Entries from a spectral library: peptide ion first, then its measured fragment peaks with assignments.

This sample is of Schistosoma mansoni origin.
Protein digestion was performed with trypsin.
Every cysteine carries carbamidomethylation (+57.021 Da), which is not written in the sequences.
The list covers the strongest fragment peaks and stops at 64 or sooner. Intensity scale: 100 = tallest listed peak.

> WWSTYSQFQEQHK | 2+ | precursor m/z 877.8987
BEGIN PEAKS
m=129.102 h=29 y1-H2O+
m=130.065 h=43
m=130.086 h=10 y1-NH3+
m=136.075 h=34 immonium Y
m=147.113 h=20 y1+
m=156.079 h=12
m=159.091 h=67 immonium W
m=169.076 h=10
m=170.060 h=17
m=173.128 h=8
m=175.119 h=32
m=181.061 h=9
m=183.113 h=10
m=183.149 h=16
m=197.129 h=7
m=198.087 h=11
m=201.123 h=10
m=213.087 h=8
m=214.098 h=100
m=225.099 h=11
m=226.082 h=10
m=226.118 h=8
m=243.107 h=10
m=251.149 h=9
m=266.160 h=19 y2-H2O+
m=276.134 h=8
m=277.117 h=8
m=283.123 h=11
m=284.172 h=25 y2+
m=312.155 h=10
m=315.177 h=7
m=323.134 h=9
m=328.144 h=17
m=334.140 h=13
m=345.171 h=41 a2+
m=356.140 h=21
m=373.165 h=23 b2+
m=394.219 h=11 y3-H2O+
m=395.204 h=10 y3-NH3+
m=405.177 h=9 FQE internal
m=431.186 h=10
m=444.244 h=9
m=457.228 h=8
m=460.198 h=7 b3+
m=495.216 h=8
m=523.262 h=8 y4-H2O+
m=541.270 h=15 y4+
m=652.302 h=14 y5-NH3+
m=689.321 h=17
m=816.396 h=31 y6+
m=818.374 h=14
m=927.432 h=14 y7-NH3+
m=1006.478 h=8
m=1018.526 h=16
m=1031.488 h=64 y8+
m=1194.552 h=23 y9+
m=1217.545 h=21
m=1295.614 h=8
m=1304.579 h=43
m=1359.711 h=16
m=1382.640 h=33 y11+
m=1383.634 h=35 y11+ iso1
m=1417.648 h=9
m=1514.707 h=26
END PEAKS
Posterior probability: 0.99

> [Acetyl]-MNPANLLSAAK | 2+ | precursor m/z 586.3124
BEGIN PEAKS
m=84.044 h=11
m=84.081 h=34 immonium K-NH3
m=86.097 h=100 immonium L/I
m=87.056 h=27 immonium N
m=88.991 h=3
m=89.017 h=3
m=89.072 h=5
m=91.055 h=3
m=98.060 h=4
m=99.768 h=3
m=101.071 h=7
m=104.053 h=11 immonium M
m=110.072 h=22
m=120.081 h=20
m=128.148 h=3
m=129.102 h=37 y1-H2O+
m=130.086 h=6 y1-NH3+
m=136.076 h=16
m=137.748 h=3
m=140.968 h=3
m=141.102 h=6 PA-CO internal
m=146.064 h=18 a1+
m=147.107 h=4
m=147.113 h=11 y1+
m=159.092 h=7
m=169.097 h=5 PA internal
m=169.134 h=4
m=173.128 h=3
m=174.058 h=7 b1+
m=175.119 h=11
m=183.076 h=3
m=184.355 h=3
m=187.108 h=5
m=199.108 h=2
m=201.123 h=5 y2-NH3+
m=203.102 h=3
m=218.151 h=4 y2+
m=229.119 h=3
m=249.087 h=3
m=263.858 h=4
m=266.114 h=4
m=283.140 h=7 NPA internal
m=288.101 h=7 b2+
m=289.187 h=3 y3+
m=300.349 h=3
m=303.501 h=4
m=327.202 h=5
m=360.537 h=3
m=376.219 h=15 y4+
m=391.762 h=7
m=391.807 h=16
m=391.831 h=8
m=396.223 h=4 PANL internal
m=489.303 h=5 y5+
m=602.387 h=5 y6+
m=650.357 h=5
m=669.768 h=5
m=706.989 h=5
m=716.430 h=16 y7+
m=752.101 h=6
m=787.468 h=19 y8+
m=808.809 h=6
m=826.622 h=7
m=884.518 h=23 y9+
END PEAKS
Posterior probability: 0.99

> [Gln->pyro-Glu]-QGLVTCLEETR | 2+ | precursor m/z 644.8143
BEGIN PEAKS
m=101.071 h=2 immonium Q
m=102.055 h=2 immonium E
m=110.072 h=5
m=120.081 h=3
m=129.102 h=8
m=130.087 h=1
m=133.043 h=1 immonium C(cam)
m=136.076 h=7
m=143.118 h=1
m=147.113 h=2
m=158.093 h=2 y1-NH3+
m=169.061 h=1 b2+
m=173.129 h=2 VT-CO internal
m=175.119 h=9 y1+
m=183.113 h=4 VT-H2O internal
m=185.165 h=4
m=201.124 h=6 VT internal
m=227.049 h=1
m=237.156 h=5
m=243.134 h=2 LE internal
m=246.127 h=2 CL-CO internal
m=249.161 h=1
m=254.150 h=6 a3+
m=259.141 h=1 y2-NH3+
m=262.087 h=4 TC internal
m=274.122 h=1 CL internal
m=276.167 h=18 y2+
m=282.144 h=5 b3+
m=284.161 h=3
m=353.218 h=18 a4+
m=381.214 h=6 b4+
m=405.209 h=10 y3+
m=464.251 h=12 b5-H2O+
m=482.260 h=6 b5+
m=516.243 h=2 y4-H2O+
m=534.252 h=21 y4+
m=624.282 h=2 b6-H2O+
m=629.327 h=1 y5-H2O+
m=647.336 h=33 y5+
m=789.358 h=1 y6-H2O+
m=790.339 h=3 y6-NH3+
m=807.367 h=60 y6+
m=817.406 h=2
m=863.439 h=1
m=864.387 h=3
m=890.402 h=6 y7-H2O+
m=891.387 h=2 y7-NH3+
m=908.415 h=100 y7+
m=1007.489 h=2 y8+
m=1019.026 h=1
END PEAKS
Posterior probability: 0.99

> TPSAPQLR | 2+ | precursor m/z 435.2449
BEGIN PEAKS
m=70.065 h=95 immonium P
m=72.081 h=70
m=74.060 h=29 a1+
m=84.045 h=21 immonium Q-NH3
m=84.081 h=49
m=86.097 h=100 immonium L/I
m=87.056 h=14
m=88.039 h=13
m=98.984 h=18
m=102.055 h=13
m=110.071 h=47
m=112.087 h=8 immonium R-NH3
m=115.087 h=5
m=120.081 h=34
m=129.102 h=43
m=130.086 h=17
m=136.076 h=15
m=141.102 h=7
m=145.097 h=9
m=147.113 h=21
m=149.023 h=23
m=157.097 h=6
m=167.081 h=6
m=171.112 h=17 a2+
m=173.128 h=8
m=175.119 h=43 y1+
m=181.097 h=11 b2-H2O+
m=183.113 h=6
m=185.091 h=6
m=185.164 h=6
m=186.123 h=9
m=187.144 h=14
m=197.128 h=10
m=199.108 h=10 b2+
m=200.139 h=9
m=201.123 h=19
m=207.112 h=5
m=209.140 h=5
m=210.025 h=5
m=215.139 h=8
m=226.118 h=8
m=231.112 h=4
m=235.106 h=6
m=238.118 h=6
m=244.165 h=4
m=249.122 h=8
m=257.124 h=8
m=268.129 h=6 b3-H2O+
m=272.170 h=4
m=276.167 h=4
m=285.227 h=7
m=288.202 h=4 y2+
m=294.181 h=4
m=311.145 h=7
m=313.158 h=11
m=315.176 h=9
m=343.208 h=7
m=379.208 h=9
m=480.266 h=23
m=496.291 h=4 y4-NH3+
m=513.313 h=31 y4+
m=584.350 h=11 y5+
m=671.384 h=28 y6+
m=768.436 h=11 y7+
END PEAKS
Posterior probability: 0.99

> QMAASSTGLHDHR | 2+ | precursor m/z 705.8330
BEGIN PEAKS
m=110.071 h=9 immonium H
m=112.627 h=6
m=121.376 h=7
m=122.645 h=7
m=128.144 h=6
m=129.103 h=15
m=138.055 h=10
m=163.454 h=5
m=169.581 h=5
m=175.119 h=24 y1+
m=175.581 h=7
m=180.479 h=6
m=184.108 h=26
m=198.789 h=21
m=198.801 h=17
m=214.101 h=6
m=232.111 h=10 a2+
m=242.096 h=8 b2-H2O+
m=302.053 h=6
m=308.689 h=8
m=312.178 h=100 y2+
m=314.116 h=23 b3-NH3+
m=327.281 h=8
m=460.230 h=9
m=495.673 h=8
m=734.369 h=16 y6+
m=922.451 h=25 y8+
m=1009.482 h=20 y9+
m=1151.561 h=14 y11+
m=1295.290 h=16
m=1324.298 h=18
m=1385.823 h=14
END PEAKS
Posterior probability: 0.99